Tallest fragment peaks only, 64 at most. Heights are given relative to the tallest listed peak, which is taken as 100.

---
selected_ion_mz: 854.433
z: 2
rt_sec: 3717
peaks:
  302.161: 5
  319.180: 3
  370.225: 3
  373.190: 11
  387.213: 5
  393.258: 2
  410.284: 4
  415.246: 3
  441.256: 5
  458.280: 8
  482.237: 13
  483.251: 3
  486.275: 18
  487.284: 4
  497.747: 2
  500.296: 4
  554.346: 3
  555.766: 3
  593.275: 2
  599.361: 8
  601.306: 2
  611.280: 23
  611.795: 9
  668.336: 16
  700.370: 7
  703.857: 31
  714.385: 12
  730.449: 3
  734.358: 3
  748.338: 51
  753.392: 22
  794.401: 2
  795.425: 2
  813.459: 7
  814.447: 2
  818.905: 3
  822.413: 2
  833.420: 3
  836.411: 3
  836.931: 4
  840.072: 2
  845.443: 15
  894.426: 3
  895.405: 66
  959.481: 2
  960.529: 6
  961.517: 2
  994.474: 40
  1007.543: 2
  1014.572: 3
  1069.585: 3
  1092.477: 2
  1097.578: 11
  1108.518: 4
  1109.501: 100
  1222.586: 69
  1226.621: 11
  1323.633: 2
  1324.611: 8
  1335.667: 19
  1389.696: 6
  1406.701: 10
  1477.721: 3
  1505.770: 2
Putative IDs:
1. AMVALIDVFHQ[Deamidated]YSGR (prob. 99%)
Modifications: deamidation on Q11 | Molecular formula: C77H118N20O22S | Order not shown by the fragments: S13-R15
Peak annotations: 482.24 = y4 | 611.28 = y5 | 748.34 = y6 | 895.41 = y7 | 994.47 = y8 | 497.75 = y8^2+ | 1109.50 = y9 | 1222.59 = y10 | 611.80 = y10^2+ | 1335.67 = y11 | 668.34 = y11^2+ | 1406.70 = y12 | 703.86 = y12^2+ | 1505.77 = y13 | 753.39 = y13^2+ | 818.91 = y14^2+ | 373.19 = b4 | 486.28 = b5 | 599.36 = b6 | 714.39 = b7 | 813.46 = b8 | 960.53 = b9 | 1097.58 = b10 | 1226.62 = b11 | 1389.70 = b12 | 593.28 = y5-H2O | 1092.48 = y9-NH3 | 458.28 = a5 | 1069.59 = a10

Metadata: The sample was sourced from Homo sapiens. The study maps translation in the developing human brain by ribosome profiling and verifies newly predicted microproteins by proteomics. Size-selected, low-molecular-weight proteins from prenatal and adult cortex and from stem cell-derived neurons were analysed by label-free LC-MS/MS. Experimental condition: material: cerebral cortex; time: adult. Protein cleavage by trypsin. MS instrument: LTQ Orbitrap Velos | fragmentation: CID.